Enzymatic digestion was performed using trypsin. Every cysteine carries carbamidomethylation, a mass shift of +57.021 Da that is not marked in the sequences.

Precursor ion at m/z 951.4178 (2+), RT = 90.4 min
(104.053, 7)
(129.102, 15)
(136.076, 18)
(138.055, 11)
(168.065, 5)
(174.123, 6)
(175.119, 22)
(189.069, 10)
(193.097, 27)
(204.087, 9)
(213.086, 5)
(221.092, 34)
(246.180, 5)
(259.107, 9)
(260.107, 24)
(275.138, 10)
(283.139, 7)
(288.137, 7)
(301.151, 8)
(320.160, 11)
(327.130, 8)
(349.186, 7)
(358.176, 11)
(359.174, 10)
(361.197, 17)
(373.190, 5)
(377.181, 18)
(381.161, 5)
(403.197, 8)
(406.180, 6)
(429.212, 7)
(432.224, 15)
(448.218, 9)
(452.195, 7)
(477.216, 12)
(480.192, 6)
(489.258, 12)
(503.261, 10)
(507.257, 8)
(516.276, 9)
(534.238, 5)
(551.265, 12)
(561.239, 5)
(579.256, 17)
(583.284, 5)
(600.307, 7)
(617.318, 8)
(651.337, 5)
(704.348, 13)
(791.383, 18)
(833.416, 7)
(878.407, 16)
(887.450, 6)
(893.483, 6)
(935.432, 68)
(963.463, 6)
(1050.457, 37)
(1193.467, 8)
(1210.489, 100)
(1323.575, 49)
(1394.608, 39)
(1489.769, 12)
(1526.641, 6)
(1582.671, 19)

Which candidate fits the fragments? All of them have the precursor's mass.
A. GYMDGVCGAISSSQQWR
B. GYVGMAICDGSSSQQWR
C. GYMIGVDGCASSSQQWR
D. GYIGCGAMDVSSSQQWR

Result: B, GYVGMAICDGSSSQQWR. Match counts for b and y ions: 8 for A, 17 for B, 8 for C and 8 for D.

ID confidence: very high
Ion assignments: imm. M 104.053; imm. Y 136.076; y1 175.119; internal GM 189.069; a2 193.097; b2 221.092; internal GMA 260.107; internal VGM 288.137; b3 320.160; a4 349.186; b4-18 359.174; y2 361.197; internal GMAI 373.190; b4 377.181; y3 489.258; a6 551.265; b6 579.256; y4 617.318; y5 704.348; y6 791.383; y7 878.407; y8 935.432; y9 1050.457; y10-17 1193.467; y10 1210.489; y11 1323.575; y12 1394.608; y14 1582.671